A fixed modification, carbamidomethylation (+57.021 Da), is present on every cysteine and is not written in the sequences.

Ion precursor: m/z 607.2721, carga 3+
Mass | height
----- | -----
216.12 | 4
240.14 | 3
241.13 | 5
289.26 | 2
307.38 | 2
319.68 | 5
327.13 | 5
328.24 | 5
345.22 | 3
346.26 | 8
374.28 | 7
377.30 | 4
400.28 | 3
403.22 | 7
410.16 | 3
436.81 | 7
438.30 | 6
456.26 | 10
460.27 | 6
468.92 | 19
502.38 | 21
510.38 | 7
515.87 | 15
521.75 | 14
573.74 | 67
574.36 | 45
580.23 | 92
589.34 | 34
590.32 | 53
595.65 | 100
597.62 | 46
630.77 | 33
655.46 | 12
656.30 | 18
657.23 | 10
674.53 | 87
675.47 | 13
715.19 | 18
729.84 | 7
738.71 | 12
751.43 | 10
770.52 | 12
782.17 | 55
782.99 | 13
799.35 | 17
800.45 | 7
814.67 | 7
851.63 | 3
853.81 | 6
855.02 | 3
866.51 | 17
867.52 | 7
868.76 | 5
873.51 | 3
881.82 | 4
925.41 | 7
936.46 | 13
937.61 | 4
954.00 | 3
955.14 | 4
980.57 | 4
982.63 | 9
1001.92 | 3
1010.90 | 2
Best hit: QESQSNPLHYM[Oxidation]DQAR, probability 99%
Modified residues: oxidation on M11; Molecular formula: C74H114N24O28S; Calculated mass: 1818.7955 Da; Error: -0.6 ppm; Share of listed intensity explained: 43%; Neutral mass: 1818.794 Da
Identified fragments: 674.53 y11 2+, 573.74 y9 2+, 782.17 y13 2+, 630.77 y10 2+, 502.38 b9-H2O 2+, 468.92 y7 2+, 715.19 b12-H2O 2+ or b12-NH3 2+, 656.30 b6-H2O, 799.35 y6, 866.51 b8-H2O, 521.75 y13 3+, 936.46 y7, 738.71 y12 2+, 456.26 b4-NH3, 800.45 y6 isotope, 374.28 y3, 867.52 b8-H2O isotope, 328.24 b3-NH3, 327.13 b3-H2O, 241.13 b2-NH3, 937.61 y7 isotope, 240.14 b2-H2O, 345.22 b3

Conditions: organism=Arabidopsis thaliana. Proteins were subjected to digestion with trypsin. Acquisition was done on LTQ Orbitrap Velos. Fragment tolerance: 0.5 m/z.